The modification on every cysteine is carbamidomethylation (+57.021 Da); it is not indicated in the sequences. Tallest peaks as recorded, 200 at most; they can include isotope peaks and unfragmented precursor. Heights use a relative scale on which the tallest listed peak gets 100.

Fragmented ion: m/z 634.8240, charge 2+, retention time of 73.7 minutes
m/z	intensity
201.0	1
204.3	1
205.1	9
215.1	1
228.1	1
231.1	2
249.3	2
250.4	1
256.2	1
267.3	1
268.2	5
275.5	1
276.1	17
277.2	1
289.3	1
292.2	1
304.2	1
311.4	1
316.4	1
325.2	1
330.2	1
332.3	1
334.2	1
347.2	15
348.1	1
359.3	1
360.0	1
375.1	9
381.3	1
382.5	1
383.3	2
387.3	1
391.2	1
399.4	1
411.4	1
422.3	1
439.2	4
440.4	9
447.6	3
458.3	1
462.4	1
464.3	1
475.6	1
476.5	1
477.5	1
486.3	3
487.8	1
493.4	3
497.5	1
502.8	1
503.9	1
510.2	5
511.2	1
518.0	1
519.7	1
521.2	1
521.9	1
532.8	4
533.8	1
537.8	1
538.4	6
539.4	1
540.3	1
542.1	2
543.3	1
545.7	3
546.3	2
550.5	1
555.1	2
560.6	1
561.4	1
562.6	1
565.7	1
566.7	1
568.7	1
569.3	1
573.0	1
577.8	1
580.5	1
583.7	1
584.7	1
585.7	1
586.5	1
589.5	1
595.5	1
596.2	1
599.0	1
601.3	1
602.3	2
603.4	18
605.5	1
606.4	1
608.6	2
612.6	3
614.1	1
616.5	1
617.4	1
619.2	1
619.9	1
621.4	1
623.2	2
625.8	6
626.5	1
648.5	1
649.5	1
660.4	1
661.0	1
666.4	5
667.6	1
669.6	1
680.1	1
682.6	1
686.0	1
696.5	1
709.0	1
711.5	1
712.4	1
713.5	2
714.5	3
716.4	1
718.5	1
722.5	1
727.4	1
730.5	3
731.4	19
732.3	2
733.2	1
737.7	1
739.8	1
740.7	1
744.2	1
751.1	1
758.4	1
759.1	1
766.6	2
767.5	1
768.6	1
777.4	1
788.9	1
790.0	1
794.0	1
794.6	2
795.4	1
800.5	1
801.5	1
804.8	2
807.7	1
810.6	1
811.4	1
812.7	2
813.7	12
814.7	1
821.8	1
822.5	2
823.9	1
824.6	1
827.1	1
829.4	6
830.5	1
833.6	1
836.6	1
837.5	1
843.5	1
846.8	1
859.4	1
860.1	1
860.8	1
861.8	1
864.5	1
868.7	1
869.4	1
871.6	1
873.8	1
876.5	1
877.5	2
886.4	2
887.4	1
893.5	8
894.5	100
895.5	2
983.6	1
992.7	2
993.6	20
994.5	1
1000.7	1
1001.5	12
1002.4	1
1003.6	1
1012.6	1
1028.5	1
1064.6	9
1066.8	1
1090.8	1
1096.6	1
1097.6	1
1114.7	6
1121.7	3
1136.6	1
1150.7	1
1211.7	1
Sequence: FGAVYQYGDIK[Label:13C(6)15N(2)]
Chance of being right: 0.99
Chemical formula: C54[13C]6H85N11[15N]2O17; Precursor mass error: +0.5 ppm; Explained intensity: 64%; Bonds covered: 10 of 10; Neutral mass: 1267.633 Da; Order not shown by the fragments: none
Peak labels:
268.2,y2
383.3,y3
440.4,y4
603.4,y5
731.4,y6
894.5,y7
993.6,y8
1064.6,y9
532.8,y9++
1121.7,y10
205.1,b2
276.1,b3
375.1,b4
538.4,b5
666.4,b6
829.4,b7
1001.5,b9
1114.7,b10
714.5,y6-NH3
347.2,a4
625.8,prec-H2O++
539.4,b5 13C
667.6,b6 13C
732.3,y6 13C
830.5,b7 13C
895.5,y7 13C
994.5,y8 13C
1002.4,b9 13C

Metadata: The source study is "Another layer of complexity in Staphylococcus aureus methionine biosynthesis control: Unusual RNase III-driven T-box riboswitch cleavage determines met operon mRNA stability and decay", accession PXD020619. The specimen is from Staphylococcus aureus subsp. aureus str. Newman. For digestion, trypsin was used. Fragmentation technique: CID. Fragment m/z values are accurate only to about 0.5.